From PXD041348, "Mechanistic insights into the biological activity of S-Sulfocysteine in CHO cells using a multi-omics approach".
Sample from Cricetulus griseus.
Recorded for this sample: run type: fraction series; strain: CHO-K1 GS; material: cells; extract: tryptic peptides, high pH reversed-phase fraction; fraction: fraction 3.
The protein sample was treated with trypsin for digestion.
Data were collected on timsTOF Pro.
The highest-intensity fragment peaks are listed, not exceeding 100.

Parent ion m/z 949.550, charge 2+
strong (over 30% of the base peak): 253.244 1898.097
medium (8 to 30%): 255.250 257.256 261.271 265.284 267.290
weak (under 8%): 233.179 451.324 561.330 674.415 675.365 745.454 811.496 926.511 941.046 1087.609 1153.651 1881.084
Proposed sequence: [TMTpro]-AGAGIALNDNFVK[TMTpro]
Estimated confidence: strong
Modified residues: a TMTpro tag on the N-terminus and a TMTpro tag on K13 | Formula: C73[13C]14H142N18[15N]4O24 | Monoisotopic mass: 1897.0918 Da | Matched intensity: 43% | Cleavages seen: 6 of 12 | Measured neutral mass: 1897.085 Da | Termini: one end was not made by the enzyme | Residues whose order the peaks leave open: A1-G4, L7-N8, N10-V12
Peak assignments:
451.32 → y1+
561.33 → b4+
674.42 → b5+
745.45 → b6+
811.50 → y4+
926.51 → y5+
941.05 → prec-NH3++
1087.61 → b9+
1153.65 → y7+
1898.10 → prec+